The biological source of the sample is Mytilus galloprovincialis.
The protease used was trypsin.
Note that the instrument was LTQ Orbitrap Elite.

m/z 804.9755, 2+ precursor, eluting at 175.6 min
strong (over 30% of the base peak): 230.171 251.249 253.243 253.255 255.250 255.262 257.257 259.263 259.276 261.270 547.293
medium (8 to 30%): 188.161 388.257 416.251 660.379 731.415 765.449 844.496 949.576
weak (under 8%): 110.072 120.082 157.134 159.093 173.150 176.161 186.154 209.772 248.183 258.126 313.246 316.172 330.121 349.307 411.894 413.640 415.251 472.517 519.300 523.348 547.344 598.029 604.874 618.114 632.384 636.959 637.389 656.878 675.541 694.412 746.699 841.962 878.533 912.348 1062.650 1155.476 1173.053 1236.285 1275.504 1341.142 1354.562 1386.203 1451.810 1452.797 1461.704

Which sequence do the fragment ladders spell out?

The precursor at m/z 804.9755 with charge 2+ has a neutral mass of 1607.936 Da.

y ions, from the C-terminus, starting at water plus a proton (19.018):
y2 523.348: +504.330 = perhaps F + K(+229.16) (order unknown)
y3 637.389: +114.041 = N
y4 694.412: +57.023 = G
y5 765.449: +71.037 = A
y6 878.533: +113.084 = L/I
y7 949.576: +71.043 = A
y8 1062.650: +113.074 = L/I
From the final y ion to the whole peptide (MH+): 546.29 = perhaps M + W, after taking off the terminal +229.16 (order unknown)

b series from the N-terminal end, starting value H+ (1.007):
b1 416.251: +415.244 = W with the terminal +229.16
b2 547.293: +131.042 = M
b3 660.379: +113.086 = L/I
b4 731.415: +71.036 = A
b5 844.496: +113.081 = L/I

What the steps support is [TMT6plex]-WMLALAGN<gap 504.330>; they leave the rest open. Leu and Ile weigh the same, so both are written L.

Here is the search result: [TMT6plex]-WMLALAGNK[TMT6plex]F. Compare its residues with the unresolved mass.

K[TMT6plex]F accounts for the 504.330 gap (calc. 504.326).
Peptide mass: 1607.926 Da (calculated).

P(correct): 0.99
Ions assigned: 120.082 = immonium F; 159.093 = immonium W; 230.171 = tag ion; 316.172 = MLA internal; 388.257 = a1; 416.251 = b1; 519.300 = a2; 523.348 = y2; 547.293 = b2; 632.384 = a3; 637.389 = y3; 660.379 = b3; 694.412 = y4; 731.415 = b4; 765.449 = y5; 844.496 = b5; 878.533 = y6; 949.576 = y7; 1062.650 = y8